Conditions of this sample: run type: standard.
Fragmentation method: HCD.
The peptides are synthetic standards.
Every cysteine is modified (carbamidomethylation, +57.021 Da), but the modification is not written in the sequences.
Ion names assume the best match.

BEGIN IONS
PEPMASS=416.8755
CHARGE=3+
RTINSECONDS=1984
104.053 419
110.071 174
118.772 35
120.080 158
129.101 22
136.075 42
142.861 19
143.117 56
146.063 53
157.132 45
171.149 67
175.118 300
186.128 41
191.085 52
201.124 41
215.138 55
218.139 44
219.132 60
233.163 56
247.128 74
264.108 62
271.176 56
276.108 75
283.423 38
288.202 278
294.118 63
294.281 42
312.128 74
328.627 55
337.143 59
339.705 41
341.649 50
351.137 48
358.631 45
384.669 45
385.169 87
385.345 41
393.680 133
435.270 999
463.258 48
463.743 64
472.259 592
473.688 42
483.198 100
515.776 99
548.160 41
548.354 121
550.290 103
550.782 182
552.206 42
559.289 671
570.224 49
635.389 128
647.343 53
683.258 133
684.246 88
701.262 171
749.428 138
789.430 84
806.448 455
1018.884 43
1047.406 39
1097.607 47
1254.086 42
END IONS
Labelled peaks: {"104.053": "M immonium", "110.071": "H immonium", "120.080": "F immonium", "175.118": "y1", "191.085": "a2", "201.124": "int. SL", "218.139": "y3^2", "271.176": "y2-NH3", "288.202": "y2", "294.118": "int. SSH-H2O", "312.128": "int. SSH", "351.137": "b7^2", "435.270": "y3", "463.743": "y8-NH3^2", "472.259": "y8^2", "515.776": "y9^2", "548.354": "y4", "550.290": "y10-H2O^2", "550.782": "y10-NH3^2", "559.289": "y10^2", "635.389": "y5", "683.258": "b7-H2O", "684.246": "b7-NH3", "701.262": "b7", "749.428": "y6", "789.430": "y7-NH3", "806.448": "y7"}
ID: MSSHGNSLFLR
P(correct): 99%
Chemical formula: C53H85N17O16S; Theoretical neutral mass: 1247.6081 Da